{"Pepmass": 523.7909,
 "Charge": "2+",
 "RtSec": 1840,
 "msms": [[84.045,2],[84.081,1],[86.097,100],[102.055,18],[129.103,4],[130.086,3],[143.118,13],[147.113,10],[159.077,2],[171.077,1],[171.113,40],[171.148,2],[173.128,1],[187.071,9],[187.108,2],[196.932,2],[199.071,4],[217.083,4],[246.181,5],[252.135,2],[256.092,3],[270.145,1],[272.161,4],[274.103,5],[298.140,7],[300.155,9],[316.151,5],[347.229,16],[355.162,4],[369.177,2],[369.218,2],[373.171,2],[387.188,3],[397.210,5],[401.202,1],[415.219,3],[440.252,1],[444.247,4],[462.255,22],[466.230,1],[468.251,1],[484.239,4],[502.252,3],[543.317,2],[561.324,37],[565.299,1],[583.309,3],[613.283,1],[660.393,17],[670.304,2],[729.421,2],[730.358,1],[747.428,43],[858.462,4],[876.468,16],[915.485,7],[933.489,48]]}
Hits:
#1 LGESVVDTVK: very high, 99%
Calculated mass: 1045.5655 Da | Matched intensity: 92% | Backbone bonds with an ion: 9 of 9 | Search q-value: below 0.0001 | Precursor neutral mass: 1045.567 Da | Order not fixed by the main ion series: none
Peak assignments: 84.045 -> imm(E-H2O) | 84.081 -> imm(K-NH3) | 86.097 -> imm(L/I) | 102.055 -> imm(E) | 129.103 -> y1-H2O | 130.086 -> y1-NH3 | 143.118 -> a2 | 147.113 -> y1 | 159.077 -> internal GE-CO | 171.113 -> b2 | 187.071 -> internal GE | 187.108 -> internal SV | 199.071 -> internal ES-H2O | 217.083 -> internal ES | 246.181 -> y2 | 256.092 -> internal GES-H2O | 272.161 -> a3 | 274.103 -> internal GES | 298.140 -> internal ESV-H2O | 300.155 -> b3 | 316.151 -> internal ESV | 347.229 -> y3 | 369.177 -> b4-H2O | 373.171 -> internal GESV | 387.188 -> b4 | 401.202 -> internal SVVD | 415.219 -> internal ESVV | 444.247 -> y4-H2O | 462.255 -> y4 | 543.317 -> y5-H2O | 561.324 -> y5 | 660.393 -> y6 | 729.421 -> y7-H2O | 747.428 -> y7 | 858.462 -> y8-H2O | 876.468 -> y8 | 915.485 -> y9-H2O | 933.489 -> y9

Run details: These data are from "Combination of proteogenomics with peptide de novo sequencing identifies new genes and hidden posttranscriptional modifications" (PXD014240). The origin of the sample is Sordaria macrospora. The sample: strain: R19027 (wild type); genotype: wild type; genome: PRJNA391581; material: mycelium; time: 7 days; medium: BMM liquid medium; method: trypsin digestion, pH 8. Proteins were cut into peptides with trypsin.